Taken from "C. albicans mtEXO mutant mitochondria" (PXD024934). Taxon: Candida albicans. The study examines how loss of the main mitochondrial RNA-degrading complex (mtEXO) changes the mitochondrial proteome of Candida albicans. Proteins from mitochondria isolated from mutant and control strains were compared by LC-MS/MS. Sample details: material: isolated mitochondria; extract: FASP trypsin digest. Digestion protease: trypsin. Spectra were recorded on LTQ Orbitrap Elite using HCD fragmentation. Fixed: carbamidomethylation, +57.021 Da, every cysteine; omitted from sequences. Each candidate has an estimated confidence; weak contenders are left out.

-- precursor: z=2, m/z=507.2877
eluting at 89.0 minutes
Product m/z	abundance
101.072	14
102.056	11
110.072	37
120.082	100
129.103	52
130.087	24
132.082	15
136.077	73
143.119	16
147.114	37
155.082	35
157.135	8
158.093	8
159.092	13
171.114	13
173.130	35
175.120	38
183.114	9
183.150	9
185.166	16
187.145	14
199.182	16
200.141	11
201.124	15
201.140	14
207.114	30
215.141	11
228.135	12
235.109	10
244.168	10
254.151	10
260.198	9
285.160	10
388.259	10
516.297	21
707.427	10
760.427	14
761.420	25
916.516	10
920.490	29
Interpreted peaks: 147.114: y1, 388.259: y4, 760.427: y8, 916.516: y10, 155.082: b2, 254.151: b3, 129.103: y1-H2O, 130.087: y1-NH3, 200.141: y2-H2O, 201.124: y2-NH3
Likeliest peptide: PGVTVGDIGAK
Confidence in the match: very strong
Other possibilities: none
PTMs: none; Theoretical neutral mass: 1012.5553 Da; Intensity explained: 26%; Cleavages seen: 5 of 10; Specificity: one end was not made by the enzyme; Stretches of unproven order: T4-D7, I8-A10